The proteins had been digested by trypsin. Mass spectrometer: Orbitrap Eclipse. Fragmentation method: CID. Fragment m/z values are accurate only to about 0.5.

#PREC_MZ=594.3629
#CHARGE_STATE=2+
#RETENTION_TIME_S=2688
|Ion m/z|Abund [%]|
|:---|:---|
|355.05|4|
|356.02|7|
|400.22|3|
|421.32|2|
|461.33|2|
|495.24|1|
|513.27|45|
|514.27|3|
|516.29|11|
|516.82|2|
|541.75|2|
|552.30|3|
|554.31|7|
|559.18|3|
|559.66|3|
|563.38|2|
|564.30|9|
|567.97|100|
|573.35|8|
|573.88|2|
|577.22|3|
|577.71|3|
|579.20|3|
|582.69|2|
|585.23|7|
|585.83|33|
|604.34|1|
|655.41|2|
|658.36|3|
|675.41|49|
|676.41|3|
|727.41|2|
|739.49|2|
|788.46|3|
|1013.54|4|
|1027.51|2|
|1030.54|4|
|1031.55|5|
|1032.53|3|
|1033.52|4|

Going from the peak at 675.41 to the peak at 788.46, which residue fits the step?
The observed gap, 113.05, agrees with the residue mass of leucine or isoleucine (L/I), 113.08.

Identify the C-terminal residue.
Arginine, symbol R.

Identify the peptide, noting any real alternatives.
(+304.21)-RVDLPAGR [0.98]

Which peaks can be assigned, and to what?
400.22 = y4+; 461.33 = b1+; 495.24 = y5-H2O+; 513.27 = y5+; 514.27 = y5+ M+1; 658.36 = b3-NH3+; 675.41 = b3+; 676.41 = b3+ M+1; 727.41 = y7+; 788.46 = b4+; 1013.54 = b7+

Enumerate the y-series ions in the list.
y4, y5 and y7.

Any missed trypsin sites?
1 altogether: after R1.

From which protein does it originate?
TldE/PmbA family protein, Actinobacterial subgroup (KY5_1722, A0A291Q4N7), residues 221 to 228.

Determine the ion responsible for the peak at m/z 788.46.
m/z 788.46 is labelled b4+, which refers to the first 4 residues (RVDL), charge 1+.